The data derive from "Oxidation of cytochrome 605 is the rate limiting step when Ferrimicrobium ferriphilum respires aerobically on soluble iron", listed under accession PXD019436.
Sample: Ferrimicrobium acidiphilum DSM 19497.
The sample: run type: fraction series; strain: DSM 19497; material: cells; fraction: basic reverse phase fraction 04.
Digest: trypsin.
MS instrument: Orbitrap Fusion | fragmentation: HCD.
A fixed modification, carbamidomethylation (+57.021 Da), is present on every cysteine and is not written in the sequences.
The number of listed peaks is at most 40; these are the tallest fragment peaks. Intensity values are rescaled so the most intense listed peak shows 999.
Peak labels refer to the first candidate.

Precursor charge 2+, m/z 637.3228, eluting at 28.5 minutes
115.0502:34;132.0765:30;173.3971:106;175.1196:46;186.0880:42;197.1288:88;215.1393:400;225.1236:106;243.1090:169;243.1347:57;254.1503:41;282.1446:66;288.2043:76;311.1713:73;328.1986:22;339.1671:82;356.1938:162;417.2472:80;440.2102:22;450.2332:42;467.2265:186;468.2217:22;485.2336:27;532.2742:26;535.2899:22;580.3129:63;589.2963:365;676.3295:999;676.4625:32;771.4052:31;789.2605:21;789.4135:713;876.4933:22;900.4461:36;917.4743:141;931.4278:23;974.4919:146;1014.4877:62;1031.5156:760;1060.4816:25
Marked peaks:
175.12 y1 +R
288.20 y2 +L
417.25 y3 +E
532.27 y4 +D
589.30 y5 +G
676.33 y6 +S
789.41 y7 +L
917.47 y8 +Q
974.49 y9 +G
1031.52 y10 +G
243.13 b2 +EL
485.23 b5 +GGQ
771.41 y7-H2O
900.45 y8-NH3
450.23 y8-H2O^2
1014.49 y10-NH3
225.12 b2-H2O
282.14 b3-H2O
339.17 b4-H2O
467.23 b5-H2O
580.31 b6-H2O
215.14 a2
115.05 int GG
186.09 int GQ
243.11 int GGQ
356.19 int LGGQ
Sequence: ELGGQLSGDELR - very strong
Modified residues: none
Molecular formula: C52H88N16O21
Share of listed intensity explained: 90%
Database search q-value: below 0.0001
Protein match: DNA topoisomerase 1 (topA, A0A0D8FUM1)
Organism: Ferrimicrobium acidiphilum
Neutral mass: 1272.631 Da
Termini: one end was not made by the enzyme
Residues the ladder does not order: E1-L2